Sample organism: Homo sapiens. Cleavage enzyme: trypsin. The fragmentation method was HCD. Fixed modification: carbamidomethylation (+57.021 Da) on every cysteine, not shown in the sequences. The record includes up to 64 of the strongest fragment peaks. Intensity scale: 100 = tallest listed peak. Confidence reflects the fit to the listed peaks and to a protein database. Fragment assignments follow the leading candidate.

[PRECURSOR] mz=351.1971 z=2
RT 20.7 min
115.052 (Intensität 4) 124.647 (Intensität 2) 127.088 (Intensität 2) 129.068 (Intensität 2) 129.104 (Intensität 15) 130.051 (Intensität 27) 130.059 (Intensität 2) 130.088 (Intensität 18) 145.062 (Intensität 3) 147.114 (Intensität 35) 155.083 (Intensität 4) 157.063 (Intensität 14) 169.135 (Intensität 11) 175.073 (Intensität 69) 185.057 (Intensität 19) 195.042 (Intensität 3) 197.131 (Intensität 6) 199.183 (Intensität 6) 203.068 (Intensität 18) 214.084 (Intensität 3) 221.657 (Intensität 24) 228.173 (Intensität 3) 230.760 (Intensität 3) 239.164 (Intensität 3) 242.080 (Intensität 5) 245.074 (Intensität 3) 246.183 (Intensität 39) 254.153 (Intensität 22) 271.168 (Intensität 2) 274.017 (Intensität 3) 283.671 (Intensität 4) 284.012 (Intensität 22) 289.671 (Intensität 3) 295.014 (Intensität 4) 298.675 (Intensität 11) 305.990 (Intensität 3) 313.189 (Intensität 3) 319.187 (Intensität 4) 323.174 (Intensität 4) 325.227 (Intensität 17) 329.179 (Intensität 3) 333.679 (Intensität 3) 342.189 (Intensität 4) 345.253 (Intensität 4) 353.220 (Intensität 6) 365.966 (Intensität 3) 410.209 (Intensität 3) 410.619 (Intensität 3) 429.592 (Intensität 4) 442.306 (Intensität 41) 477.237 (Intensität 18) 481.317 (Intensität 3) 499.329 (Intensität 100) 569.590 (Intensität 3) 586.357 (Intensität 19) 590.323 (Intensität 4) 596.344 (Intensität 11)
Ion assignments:
- internal-GP-CO, 127.09
- y1-H2O, 129.10
- y1-NH3, 130.09
- internal-SG, 145.06
- y1, 147.11
- internal-GP, 155.08
- internal-PV-CO, 169.14
- a2, 175.07
- b2-H2O, 185.06
- internal-PV, 197.13
- b2, 203.07
- y4^2+, 221.66
- y2-H2O, 228.17
- b3-H2O, 242.08
- y2, 246.18
- internal-GPV, 254.15
- precursor-H2O^2+, 342.19
- y3, 345.25
- internal-GPVV, 353.22
- y4, 442.31
- y5, 499.33
- y6, 586.36
Sequence: DSGPVVK
Posterior probability: 99%
Observed mass: 700.380 Da
Residues whose order the peaks leave open: none